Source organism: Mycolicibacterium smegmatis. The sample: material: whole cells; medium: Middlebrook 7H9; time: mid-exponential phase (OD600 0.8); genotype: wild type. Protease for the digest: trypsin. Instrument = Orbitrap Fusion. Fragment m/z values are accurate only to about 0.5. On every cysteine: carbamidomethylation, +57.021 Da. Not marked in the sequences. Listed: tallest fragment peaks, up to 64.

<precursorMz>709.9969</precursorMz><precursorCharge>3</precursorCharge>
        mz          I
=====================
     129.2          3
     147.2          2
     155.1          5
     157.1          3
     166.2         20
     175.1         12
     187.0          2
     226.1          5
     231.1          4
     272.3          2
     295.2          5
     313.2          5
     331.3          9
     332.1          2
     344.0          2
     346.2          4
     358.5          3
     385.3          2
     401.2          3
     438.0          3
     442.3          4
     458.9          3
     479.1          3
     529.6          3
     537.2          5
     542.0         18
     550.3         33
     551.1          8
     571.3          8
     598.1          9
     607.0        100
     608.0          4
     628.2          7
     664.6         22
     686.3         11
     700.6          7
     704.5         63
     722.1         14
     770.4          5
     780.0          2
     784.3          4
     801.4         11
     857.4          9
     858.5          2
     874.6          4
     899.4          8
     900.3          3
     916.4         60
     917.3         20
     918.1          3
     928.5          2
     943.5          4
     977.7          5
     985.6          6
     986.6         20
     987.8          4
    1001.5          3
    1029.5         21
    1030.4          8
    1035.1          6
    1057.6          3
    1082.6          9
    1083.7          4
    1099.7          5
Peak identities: 175.1 = y1 +R; 331.3 = y2 +R; 166.2 = y2++; 874.6 = y8; 1099.7 = y11 +PGA; 550.3 = y11++; 607.0 = y12++ +L; 664.6 = y13++ +D; 722.1 = y14++ +D; 986.6 = y21++; 571.3 = b7; 686.3 = b8 +D; 801.4 = b9 +D; 401.2 = b9++; 916.4 = b10 +D; 1029.5 = b11 +L; 157.1 = y1-H2O; 857.4 = y8-NH3; 985.6 = y10-NH3; 1082.6 = y11-NH3; 598.1 = y12-H2O++; 784.3 = b9-NH3; 129.2 = a1; 858.5 = y8-NH3 M+1; 917.3 = b10 M+1; 1030.4 = b11 M+1; 1083.7 = y11-NH3 M+1
Peptide matches:
- RGGGGGEDDDLPGASAAGQERR [0.99]
Modifications: none
Molecular formula: C82H134N32O35
Explained intensity: 66%
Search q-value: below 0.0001
From protein: Prokaryotic ubiquitin-like protein Pup (pup, A0QZ48)
Location: 8-29
Species: Mycolicibacterium smegmatis
Residues whose order the peaks leave open: G2-E7, P12-A14, S15-E20